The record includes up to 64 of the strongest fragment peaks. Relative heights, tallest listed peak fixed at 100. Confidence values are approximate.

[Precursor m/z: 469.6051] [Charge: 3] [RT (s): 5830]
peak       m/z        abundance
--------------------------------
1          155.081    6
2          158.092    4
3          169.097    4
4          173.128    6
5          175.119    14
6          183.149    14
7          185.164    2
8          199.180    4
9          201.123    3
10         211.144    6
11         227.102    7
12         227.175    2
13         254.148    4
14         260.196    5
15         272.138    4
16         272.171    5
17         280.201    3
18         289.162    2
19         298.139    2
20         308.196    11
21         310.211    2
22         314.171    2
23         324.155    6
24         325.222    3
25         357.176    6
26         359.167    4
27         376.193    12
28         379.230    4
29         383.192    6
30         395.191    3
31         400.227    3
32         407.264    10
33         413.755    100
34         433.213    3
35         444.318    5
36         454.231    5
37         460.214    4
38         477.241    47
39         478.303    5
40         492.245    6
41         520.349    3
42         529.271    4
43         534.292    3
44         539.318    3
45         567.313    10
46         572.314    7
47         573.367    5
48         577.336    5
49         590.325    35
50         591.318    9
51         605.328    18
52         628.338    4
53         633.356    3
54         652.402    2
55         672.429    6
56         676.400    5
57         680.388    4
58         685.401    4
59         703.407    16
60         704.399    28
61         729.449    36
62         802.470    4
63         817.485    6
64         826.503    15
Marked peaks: 175.119 = y1 +R, 289.162 = y2 +N, 376.193 = y3 +S, 477.241 = y4 +T, 590.325 = y5 +L, 703.407 = y6 +I, 802.470 = y7 +V, 169.097 = b2 +AP, 298.139 = b3 +E, 395.191 = b4 +P, 492.245 = b5 +P, 605.328 = b6 +I, 704.399 = b7 +V, 817.485 = b8 +I, 158.092 = y1-NH3, 272.138 = y2-NH3, 359.167 = y3-NH3, 460.214 = y4-NH3, 572.314 = y5-H2O, 685.401 = y6-H2O, 577.336 = a6, 676.400 = a7, 308.196 = int. PPI, 310.211 = int. PIV, 324.155 = int. PEP, 407.264 = int. PPIV, 520.349 = int. PPIVI, 534.292 = int. PEPPI, 633.356 = int. PEPPIV
ID: APEPPIVILTSNR
P(correct): 99%
Modifications: none | Calculated monoisotopic mass: 1405.7929 Da | Intensity explained: 47% | Bonds covered: 11 of 12 | From protein: AAA+ ATPase domain-containing protein (SPO2646, Q5LQ50) | Residues: 169-181 | Species: Ruegeria pomeroyi | Observed mass: 1405.793 Da

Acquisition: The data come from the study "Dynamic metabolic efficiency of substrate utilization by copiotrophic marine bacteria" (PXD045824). Organisms in this study: Alteromonas macleodii and Ruegeria pomeroyi DSS-3. Experimental condition: strain: DSS-3; material: cells; medium: acetate. The protease used was trypsin. The spectra were recorded on Orbitrap Fusion.